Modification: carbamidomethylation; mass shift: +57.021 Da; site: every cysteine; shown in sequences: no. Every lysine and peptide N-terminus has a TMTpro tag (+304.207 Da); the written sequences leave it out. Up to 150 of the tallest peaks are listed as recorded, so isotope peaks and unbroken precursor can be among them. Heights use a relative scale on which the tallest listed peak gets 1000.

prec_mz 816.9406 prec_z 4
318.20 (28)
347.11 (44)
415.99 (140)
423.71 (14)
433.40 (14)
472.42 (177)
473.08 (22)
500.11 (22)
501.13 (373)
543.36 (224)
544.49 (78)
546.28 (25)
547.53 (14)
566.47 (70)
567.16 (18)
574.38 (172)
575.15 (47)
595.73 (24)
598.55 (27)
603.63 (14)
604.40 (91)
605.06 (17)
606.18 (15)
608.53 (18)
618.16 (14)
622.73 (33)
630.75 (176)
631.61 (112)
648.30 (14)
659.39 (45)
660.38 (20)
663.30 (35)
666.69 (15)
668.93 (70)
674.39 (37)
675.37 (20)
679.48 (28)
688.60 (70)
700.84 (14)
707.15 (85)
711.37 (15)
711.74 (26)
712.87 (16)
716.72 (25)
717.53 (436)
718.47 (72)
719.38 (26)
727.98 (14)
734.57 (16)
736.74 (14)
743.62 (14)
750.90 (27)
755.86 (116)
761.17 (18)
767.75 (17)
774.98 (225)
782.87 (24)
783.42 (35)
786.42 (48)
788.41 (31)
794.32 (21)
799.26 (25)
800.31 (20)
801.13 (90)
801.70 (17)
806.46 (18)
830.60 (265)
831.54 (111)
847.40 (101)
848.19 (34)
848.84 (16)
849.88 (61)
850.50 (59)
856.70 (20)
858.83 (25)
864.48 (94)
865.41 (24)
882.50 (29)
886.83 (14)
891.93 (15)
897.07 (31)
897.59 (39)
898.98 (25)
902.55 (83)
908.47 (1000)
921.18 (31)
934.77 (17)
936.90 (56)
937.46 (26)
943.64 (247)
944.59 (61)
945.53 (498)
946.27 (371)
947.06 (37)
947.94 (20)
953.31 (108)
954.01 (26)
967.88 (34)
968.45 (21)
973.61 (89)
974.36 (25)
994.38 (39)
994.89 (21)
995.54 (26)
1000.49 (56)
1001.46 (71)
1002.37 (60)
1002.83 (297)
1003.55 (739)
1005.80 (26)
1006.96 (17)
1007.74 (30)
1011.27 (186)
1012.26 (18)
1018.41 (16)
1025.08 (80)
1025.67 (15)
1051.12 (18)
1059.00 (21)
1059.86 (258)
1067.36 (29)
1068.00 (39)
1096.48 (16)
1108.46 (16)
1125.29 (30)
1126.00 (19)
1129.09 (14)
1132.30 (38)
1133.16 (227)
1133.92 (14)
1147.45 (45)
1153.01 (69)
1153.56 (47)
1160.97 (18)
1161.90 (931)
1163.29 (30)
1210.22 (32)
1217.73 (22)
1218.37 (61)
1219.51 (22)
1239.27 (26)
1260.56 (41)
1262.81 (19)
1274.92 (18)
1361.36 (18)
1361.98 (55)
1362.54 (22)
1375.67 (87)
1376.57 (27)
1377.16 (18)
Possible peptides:
#1 DLAILLGM[Oxidation]LDPVEKDDNNMPVTAR, probability 99%
Modifications: oxidation on M8
Monoisotopic mass: 3263.7391 Da
Precursor mass error: -1.8 ppm
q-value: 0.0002
Organism: Mus musculus
Precursor neutral mass: 3263.733 Da
Residues whose order the peaks leave open: D1-A3, E13-D16, P20-V21, T22-R24
What each peak is:
347.11 → y3
415.99 → b5(2+)
472.42 → b6(2+)
501.13 → b7(2+)
543.36 → y5
544.49 → y5 13C
574.38 → b8(2+)
604.40 → b3
630.75 → y14(3+) or b9(2+)
674.39 → y6
675.37 → y6 13C
707.15 → y16(3+)
717.53 → b4
718.47 → b4 13C
755.86 → y17(3+)
774.98 → y18(3+)
788.41 → y7
830.60 → b5
831.54 → b5 13C
847.40 → y12(2+)
897.07 → y13(2+)
902.55 → y8
943.64 → b6
944.59 → b6 13C
945.53 → y14(2+)
1002.83 → y15(2+)
1059.86 → y16(2+)
1133.16 → y17(2+)
1161.90 → y18(2+)
1375.67 → b10
1376.57 → b10 13C

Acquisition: The analysed material came from Mus musculus. Sample details: material: retina; mixed conditions: nine mouse strains at 4, 12 and 18 months, both sexes, plus pooled carrier channel. Proteins were cut into peptides with trypsin. Recorded with CID fragmentation (instrument: Orbitrap Eclipse). Low-resolution MS/MS; allow 0.5 m/z on fragment masses.